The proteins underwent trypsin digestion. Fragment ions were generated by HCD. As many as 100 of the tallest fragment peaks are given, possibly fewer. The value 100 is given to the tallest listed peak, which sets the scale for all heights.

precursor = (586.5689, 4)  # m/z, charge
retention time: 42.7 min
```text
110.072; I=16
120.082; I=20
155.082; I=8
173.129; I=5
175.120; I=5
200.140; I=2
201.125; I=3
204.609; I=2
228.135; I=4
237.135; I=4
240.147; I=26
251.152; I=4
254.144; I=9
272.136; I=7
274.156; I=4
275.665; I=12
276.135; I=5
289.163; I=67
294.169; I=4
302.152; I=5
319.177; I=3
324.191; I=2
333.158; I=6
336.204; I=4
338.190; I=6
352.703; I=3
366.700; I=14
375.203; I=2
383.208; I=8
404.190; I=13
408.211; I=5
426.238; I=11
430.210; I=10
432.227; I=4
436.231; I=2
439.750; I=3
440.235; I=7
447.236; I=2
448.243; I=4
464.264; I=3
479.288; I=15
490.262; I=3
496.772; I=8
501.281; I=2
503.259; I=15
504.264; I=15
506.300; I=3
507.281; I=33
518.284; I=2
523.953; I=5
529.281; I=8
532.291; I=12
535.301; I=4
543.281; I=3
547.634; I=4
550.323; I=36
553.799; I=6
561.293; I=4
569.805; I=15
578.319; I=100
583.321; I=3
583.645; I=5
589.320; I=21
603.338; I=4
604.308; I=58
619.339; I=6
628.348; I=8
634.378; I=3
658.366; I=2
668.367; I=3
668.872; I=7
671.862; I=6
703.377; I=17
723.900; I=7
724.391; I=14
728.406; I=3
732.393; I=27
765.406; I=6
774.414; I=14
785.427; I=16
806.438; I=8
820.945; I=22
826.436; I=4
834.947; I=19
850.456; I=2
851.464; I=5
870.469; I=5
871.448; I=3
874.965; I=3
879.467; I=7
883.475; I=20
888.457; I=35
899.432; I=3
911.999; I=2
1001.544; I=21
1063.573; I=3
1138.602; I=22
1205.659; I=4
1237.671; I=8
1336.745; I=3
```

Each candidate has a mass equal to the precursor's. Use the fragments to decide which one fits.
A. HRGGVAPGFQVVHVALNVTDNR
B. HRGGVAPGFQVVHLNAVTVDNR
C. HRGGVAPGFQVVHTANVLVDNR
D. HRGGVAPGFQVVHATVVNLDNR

B
Ion types: b and y; matched: 34 for A, 41 for B, 33 for C and 32 for D.

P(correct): 99%
Peak assignments: imm. H = 110.072; imm. F = 120.082; int(PG) = 155.082; int(VT-CO) = 173.129; y1 = 175.120; int(QV-CO) = 200.140; int(VT) = 201.125; b4(2+) = 204.609; int(QV) = 228.135; int(VH) = 237.135; int(HL) = 251.152; b5(2+) = 254.144; y2-NH3 = 272.136; int(FQ) = 276.135; y2 = 289.163; b2 = 294.169; int(PGF) = 302.152; int(GFQ) = 333.158; int(VVH) = 336.204; b7(2+) = 338.190; b8(2+) = 366.700; int(FQV) = 375.203; y3 = 404.190; b4 = 408.211; int(PGFQ) = 430.210; int(GFQV) = 432.227; int(HLNA) = 436.231; b9(2+) = 440.235; b13(3+) = 448.243; int(QVVH) = 464.264; a5 = 479.288; y4 = 503.259; b10(2+) = 504.264; b5 = 507.281; b15(3+) = 523.953; int(PGFQV) = 529.281; b16(3+) = 547.634; a6 = 550.323; b11(2+) = 553.799; b6-NH3 = 561.293; y10(2+) = 569.805; b6 = 578.319; y16(3+) = 589.320; b12(2+) = 603.338; y5 = 604.308; y11(2+) = 619.339; int(PGFQVV) = 628.348; y12(2+) = 668.872; b13(2+) = 671.862; y6 = 703.377; y13-H2O(2+) = 723.900; y13-NH3(2+) = 724.391; b14(2+) = 728.406; b8 = 732.393; y7 = 774.414; b15(2+) = 785.427; y14(2+) = 806.438; b16(2+) = 820.945; y15-NH3(2+) = 826.436; y15(2+) = 834.947; a9 = 851.464; y16-NH3(2+) = 874.965; b9 = 879.467; y16(2+) = 883.475; y8 = 888.457; b18-H2O(2+) = 911.999; y9 = 1001.544; y10 = 1138.602; b12 = 1205.659; y11 = 1237.671; y12 = 1336.745